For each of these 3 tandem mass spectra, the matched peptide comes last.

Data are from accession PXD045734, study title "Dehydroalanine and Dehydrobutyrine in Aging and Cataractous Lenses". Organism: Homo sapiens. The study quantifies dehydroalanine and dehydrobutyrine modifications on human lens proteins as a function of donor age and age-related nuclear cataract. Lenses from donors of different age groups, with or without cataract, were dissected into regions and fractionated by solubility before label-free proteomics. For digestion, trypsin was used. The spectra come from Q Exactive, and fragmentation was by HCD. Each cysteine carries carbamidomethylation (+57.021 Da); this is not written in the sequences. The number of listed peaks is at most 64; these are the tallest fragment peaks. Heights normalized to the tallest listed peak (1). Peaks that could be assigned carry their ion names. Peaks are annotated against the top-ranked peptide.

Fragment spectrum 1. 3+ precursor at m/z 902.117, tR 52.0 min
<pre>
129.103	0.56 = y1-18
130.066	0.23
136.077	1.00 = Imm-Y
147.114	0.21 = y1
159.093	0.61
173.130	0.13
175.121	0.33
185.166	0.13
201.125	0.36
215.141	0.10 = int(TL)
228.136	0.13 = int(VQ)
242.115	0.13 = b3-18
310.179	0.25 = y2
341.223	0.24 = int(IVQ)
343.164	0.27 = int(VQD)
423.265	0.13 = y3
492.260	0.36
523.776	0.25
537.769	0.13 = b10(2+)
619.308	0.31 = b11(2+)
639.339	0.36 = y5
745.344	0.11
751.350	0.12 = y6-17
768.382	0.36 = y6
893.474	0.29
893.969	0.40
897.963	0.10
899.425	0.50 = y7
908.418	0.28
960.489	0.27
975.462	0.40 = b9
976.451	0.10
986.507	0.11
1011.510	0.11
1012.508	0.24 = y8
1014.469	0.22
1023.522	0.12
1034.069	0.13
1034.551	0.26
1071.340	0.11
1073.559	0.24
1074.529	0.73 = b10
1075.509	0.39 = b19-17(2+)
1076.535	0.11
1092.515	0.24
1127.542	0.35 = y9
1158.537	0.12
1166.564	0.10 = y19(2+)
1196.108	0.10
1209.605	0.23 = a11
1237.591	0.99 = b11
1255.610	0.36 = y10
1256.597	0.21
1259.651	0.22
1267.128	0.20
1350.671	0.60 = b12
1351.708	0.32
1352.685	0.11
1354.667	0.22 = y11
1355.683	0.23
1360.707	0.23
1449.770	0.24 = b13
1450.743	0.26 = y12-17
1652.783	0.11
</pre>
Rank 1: ASTLEAMRDVYIVQDLMETDLYK
Probability correct: 0.99
Theoretical neutral mass: 2703.3136 Da
Measured neutral mass: 2703.329 Da

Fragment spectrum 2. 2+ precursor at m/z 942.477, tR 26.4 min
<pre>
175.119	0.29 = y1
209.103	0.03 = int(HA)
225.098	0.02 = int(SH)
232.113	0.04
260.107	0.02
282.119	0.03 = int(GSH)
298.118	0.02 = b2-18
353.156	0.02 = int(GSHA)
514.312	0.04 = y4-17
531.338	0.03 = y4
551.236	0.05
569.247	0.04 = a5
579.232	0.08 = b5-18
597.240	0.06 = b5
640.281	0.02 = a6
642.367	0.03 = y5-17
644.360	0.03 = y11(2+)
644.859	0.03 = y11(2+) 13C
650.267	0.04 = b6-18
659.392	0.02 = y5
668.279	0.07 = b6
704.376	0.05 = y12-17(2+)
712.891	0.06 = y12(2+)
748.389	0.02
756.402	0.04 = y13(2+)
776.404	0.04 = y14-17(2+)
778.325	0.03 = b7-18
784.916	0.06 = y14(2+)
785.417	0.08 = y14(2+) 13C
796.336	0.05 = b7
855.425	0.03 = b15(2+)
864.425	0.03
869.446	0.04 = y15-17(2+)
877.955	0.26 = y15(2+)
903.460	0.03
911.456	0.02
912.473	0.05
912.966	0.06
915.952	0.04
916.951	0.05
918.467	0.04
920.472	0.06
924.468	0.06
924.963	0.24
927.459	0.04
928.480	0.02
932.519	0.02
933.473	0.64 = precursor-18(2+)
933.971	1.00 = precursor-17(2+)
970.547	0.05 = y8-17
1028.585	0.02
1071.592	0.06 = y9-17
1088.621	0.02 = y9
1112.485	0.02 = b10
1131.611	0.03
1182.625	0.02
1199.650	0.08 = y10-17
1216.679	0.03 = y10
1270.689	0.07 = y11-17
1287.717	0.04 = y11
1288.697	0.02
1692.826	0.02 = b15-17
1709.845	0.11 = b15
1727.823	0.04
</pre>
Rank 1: EWGSHAQTSQIQSIRR
Probability correct: 0.99
Theoretical neutral mass: 1882.9398 Da
Measured neutral mass: 1882.939 Da

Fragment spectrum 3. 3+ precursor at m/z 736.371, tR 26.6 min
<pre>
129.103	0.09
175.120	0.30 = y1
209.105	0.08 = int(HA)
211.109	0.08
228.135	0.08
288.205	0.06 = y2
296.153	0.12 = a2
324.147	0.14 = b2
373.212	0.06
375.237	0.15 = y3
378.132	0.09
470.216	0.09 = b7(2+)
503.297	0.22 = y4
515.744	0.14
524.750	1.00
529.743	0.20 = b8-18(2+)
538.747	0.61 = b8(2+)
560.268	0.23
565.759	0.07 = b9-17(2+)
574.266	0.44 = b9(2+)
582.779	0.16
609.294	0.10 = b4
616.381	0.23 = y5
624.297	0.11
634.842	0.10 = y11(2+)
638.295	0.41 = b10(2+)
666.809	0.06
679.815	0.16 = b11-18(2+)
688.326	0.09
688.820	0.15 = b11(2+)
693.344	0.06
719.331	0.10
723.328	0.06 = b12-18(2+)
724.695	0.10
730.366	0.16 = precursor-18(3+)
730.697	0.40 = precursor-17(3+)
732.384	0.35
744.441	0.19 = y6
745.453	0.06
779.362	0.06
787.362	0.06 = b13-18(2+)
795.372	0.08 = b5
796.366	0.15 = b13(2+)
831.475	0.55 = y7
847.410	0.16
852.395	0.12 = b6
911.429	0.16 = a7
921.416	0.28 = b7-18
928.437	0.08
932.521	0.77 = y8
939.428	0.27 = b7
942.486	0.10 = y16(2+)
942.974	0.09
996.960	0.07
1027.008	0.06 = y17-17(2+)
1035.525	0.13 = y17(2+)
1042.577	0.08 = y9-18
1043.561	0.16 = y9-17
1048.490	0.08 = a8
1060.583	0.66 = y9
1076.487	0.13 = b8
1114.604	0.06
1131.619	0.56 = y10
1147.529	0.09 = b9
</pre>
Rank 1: HWREWGSHAQTSQIQSIR
Probability correct: 0.99
Theoretical neutral mass: 2206.0780 Da
Measured neutral mass: 2206.091 Da